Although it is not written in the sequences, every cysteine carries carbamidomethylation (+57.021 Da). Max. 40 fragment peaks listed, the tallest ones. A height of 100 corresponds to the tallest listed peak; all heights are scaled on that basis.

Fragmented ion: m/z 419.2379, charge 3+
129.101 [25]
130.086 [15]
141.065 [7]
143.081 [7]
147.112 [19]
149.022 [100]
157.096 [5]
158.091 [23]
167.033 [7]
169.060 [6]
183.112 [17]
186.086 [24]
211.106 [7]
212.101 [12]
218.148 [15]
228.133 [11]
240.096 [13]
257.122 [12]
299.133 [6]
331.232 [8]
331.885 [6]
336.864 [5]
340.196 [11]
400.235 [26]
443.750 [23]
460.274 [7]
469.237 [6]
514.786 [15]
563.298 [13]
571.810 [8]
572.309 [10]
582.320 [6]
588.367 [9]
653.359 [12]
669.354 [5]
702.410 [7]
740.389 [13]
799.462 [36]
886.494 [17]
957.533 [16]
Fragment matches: {"y1 +K": 147.11, "y2 +A": 218.15, "y3 +L": 331.23, "y4 +E": 460.27, "y5 +K": 588.37, "y6 +N": 702.41, "y7 +P": 799.46, "y7(2+)": 400.24, "y8 +S": 886.49, "y8(2+)": 443.75, "y9 +A": 957.53, "y10(2+) +A": 514.79, "y11(2+) +N": 571.81, "b2 +IN": 228.13, "y1-H2O": 129.10, "y1-NH3": 130.09, "y11-NH3(2+)": 563.30, "b2-NH3": 211.11, "internal-AA": 143.08, "internal-NA-CO": 158.09, "internal-NA": 186.09, "internal-PN": 212.10, "internal-NAA": 257.12, "internal-SPN": 299.13, "internal-PNK": 340.20, "internal-PNKE": 469.24, "internal-PNKEL": 582.32, "internal-PNKELA": 653.36, "y11(2+) iso1": 572.31}
Leading candidate: INAASPNKELAK
Conf.: almost certain, 99%
Other possibilities: nothing close
Modifications: none; Formula: C54H94N16O18; Theoretical neutral mass: 1254.6932 Da; Precursor error: -1.1 ppm; Intensity explained: 69%; Protein match: Maltose/maltodextrin-binding periplasmic protein (malE, P0AEX9); Residues: 292-303; Precursor neutral mass: 1254.692 Da; Termini: one end was not made by the enzyme

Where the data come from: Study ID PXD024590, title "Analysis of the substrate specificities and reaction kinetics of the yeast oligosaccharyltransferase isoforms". Organism of origin: Saccharomyces cerevisiae. The study compares the two isoforms of the yeast oligosaccharyltransferase complex, containing either Ost3p or Ost6p, purified from engineered strains that express only one isoform. Mass spectrometry of the purified complexes measured glycosylation site occupancy (after EndoH treatment) and site-specific glycan profiles on the complex glycoproteins Stt3p, Wbp1p and Ost1p. Kinetic assays with synthetic peptides and lipid-linked oligosaccharides were done separately by UPLC. Proteins were cut into peptides with trypsin. Instrument: Q Exactive; fragmentation: HCD.